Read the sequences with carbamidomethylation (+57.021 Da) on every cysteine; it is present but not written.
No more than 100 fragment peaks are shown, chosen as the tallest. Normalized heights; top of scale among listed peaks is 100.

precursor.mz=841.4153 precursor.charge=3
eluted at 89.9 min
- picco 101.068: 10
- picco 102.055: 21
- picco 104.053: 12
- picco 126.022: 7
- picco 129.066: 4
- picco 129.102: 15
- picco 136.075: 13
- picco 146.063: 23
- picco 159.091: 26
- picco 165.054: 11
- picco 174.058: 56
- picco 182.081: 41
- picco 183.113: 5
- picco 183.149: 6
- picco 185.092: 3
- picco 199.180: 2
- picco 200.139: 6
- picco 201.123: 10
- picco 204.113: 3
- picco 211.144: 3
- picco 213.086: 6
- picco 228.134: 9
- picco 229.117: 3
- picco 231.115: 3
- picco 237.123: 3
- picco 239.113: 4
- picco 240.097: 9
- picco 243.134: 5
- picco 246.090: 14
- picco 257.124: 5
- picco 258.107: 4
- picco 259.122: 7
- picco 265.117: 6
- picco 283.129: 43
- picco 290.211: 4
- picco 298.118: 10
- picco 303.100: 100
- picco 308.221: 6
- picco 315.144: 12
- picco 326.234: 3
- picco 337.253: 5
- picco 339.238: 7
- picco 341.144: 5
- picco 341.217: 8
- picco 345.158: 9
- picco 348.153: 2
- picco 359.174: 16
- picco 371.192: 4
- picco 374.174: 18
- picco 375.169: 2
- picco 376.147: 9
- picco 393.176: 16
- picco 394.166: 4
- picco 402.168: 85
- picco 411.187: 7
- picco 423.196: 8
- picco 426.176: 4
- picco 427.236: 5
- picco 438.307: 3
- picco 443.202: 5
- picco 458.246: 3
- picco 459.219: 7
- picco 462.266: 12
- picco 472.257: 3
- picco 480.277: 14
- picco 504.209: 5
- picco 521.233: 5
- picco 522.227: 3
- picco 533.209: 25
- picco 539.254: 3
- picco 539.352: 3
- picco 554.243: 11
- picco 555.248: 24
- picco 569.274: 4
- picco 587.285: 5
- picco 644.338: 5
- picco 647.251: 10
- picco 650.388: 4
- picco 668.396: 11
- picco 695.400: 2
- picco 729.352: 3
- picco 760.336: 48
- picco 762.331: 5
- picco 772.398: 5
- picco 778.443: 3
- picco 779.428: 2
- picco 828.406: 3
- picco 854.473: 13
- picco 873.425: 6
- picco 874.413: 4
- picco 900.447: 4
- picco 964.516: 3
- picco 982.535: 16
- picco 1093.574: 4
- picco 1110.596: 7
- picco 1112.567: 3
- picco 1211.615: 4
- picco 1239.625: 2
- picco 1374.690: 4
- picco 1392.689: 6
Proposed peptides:
- (ac)-MEVMNLIEQPIKVTEWQQTY	0.99
Mods: acetylation on the N-terminus; Elemental formula: C113H176N26O35S2; Precursor error: +0.3 ppm; Intensity explained: 69%; Cleavages seen: 10 of 19; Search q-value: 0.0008; Taxon: Mus musculus; Neutral mass: 2521.224 Da; Stretches of unproven order: E8-Q17
Ions assigned:
b2	303.100
b3	402.168
b1	174.058
b6	760.336
y2	283.129
y1	182.081
imm(W)	159.091
b4	533.209
a1	146.063
imm(E)	102.055
a3	374.174
int(MNL)	359.174
y3-H2O	393.176
int(MN)	246.090
imm(Y)	136.075
int(WQ)	315.144
imm(M)	104.053
int(PIKVTE)	668.396
b5	647.251
int(VT)	201.123
int(VMN)	345.158
int(EQ-H2O)	240.097
int(NL)	228.134
int(NLI)	341.217
y3	411.187
int(PIK)	339.238
y2-H2O	265.117
b7	873.425
int(NL-CO)	200.139
int(PI-CO)	183.149
int(VT-H2O)	183.113
int(QQ)	257.124
int(IE)	243.134
int(WQQ)	443.202
y4-H2O	521.233
int(IEQ)	371.192
int(EQ)	258.107
int(VMNL)	458.246
int(EV)	229.117
int(PIKV)	438.307
int(VM)	231.115
int(PI)	211.144
int(PIKVT)	539.352
int(MNLI)	472.257

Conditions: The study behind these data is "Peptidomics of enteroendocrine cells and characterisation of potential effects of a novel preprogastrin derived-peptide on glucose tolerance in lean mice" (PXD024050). Sample species: Mus musculus. FACS-sorted cells or tissue homogenised in 6 M guanidine HCl, 80% acetonitrile precipitation, HLB µElution SPE, reduction and alkylation; nano-flow LC-MS/MS on Q Exactive Plus, data-dependent acquisition, PEAKS identification. These are peptides measured without any protease digest.